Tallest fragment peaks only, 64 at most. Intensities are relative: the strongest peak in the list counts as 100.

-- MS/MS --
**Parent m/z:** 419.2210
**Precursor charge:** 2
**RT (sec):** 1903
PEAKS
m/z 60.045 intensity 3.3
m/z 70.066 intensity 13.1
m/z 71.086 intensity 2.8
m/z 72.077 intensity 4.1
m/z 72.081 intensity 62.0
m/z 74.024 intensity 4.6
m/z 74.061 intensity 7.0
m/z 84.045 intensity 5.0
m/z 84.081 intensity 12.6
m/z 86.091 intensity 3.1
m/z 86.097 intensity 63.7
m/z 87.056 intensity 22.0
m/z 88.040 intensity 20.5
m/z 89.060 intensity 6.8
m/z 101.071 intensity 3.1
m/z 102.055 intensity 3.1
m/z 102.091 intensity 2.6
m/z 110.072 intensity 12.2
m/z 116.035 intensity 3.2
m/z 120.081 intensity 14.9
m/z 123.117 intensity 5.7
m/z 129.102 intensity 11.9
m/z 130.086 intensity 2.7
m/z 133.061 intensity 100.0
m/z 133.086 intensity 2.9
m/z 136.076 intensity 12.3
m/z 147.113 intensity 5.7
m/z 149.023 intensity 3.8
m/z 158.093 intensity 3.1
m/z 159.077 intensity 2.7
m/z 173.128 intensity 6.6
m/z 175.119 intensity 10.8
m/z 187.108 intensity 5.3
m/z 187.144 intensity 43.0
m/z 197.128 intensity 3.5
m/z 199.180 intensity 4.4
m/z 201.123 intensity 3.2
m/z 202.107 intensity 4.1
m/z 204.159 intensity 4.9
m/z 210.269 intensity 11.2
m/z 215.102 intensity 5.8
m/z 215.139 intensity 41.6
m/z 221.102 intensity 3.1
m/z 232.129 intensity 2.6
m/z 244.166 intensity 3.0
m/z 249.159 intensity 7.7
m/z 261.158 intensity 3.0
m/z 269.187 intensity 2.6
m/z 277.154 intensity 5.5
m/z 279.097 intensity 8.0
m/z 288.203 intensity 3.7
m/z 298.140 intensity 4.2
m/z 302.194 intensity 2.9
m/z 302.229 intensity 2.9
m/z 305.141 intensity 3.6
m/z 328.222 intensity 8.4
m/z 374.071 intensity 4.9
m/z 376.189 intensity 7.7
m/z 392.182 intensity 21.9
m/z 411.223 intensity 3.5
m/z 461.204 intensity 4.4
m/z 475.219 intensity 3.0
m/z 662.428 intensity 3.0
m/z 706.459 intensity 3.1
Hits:
* TLIYDVN, probability 0.75
Observed mass: 836.427 Da
Fragment matches:
| m/z | ion |
|---|---|
| 72.081 | immonium V |
| 74.061 | a1 |
| 86.097 | immonium L/I |
| 87.056 | immonium N |
| 88.040 | immonium D |
| 116.035 | y1-17 |
| 133.061 | y1 |
| 136.076 | immonium Y |
| 187.144 | a2 |
| 197.128 | b2-18 |
| 215.102 | y2-17 |
| 215.139 | b2 |
| 232.129 | y2 |
| 249.159 | int. IY-28 |
| 277.154 | int. IY |
| 279.097 | int. YD |
| 328.222 | b3 |
| 392.182 | int. IYD |

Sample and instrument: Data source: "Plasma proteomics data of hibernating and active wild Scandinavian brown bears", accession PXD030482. Sample from Ursus arctos arctos. Plasma proteomics of wild subadult Scandinavian brown bears sampled during hibernation (winter) and in the active state (summer). Paired winter and summer samples from the same bears allow identification of proteins linked to hibernation physiology. EDTA plasma denatured with deoxycholate, reduced, alkylated, 50K MWCO filtration, permeate trypsin digested, StageTip desalted; nanoLC (C18, 60 min gradient) Q Exactive HF, data-dependent top-20 HCD, positive mode. The sample: material: blood plasma (EDTA); extract: 50K MWCO filter permeate. The peptides result from digestion with trypsin. Instrument: Q Exactive HF (fragmentation by HCD).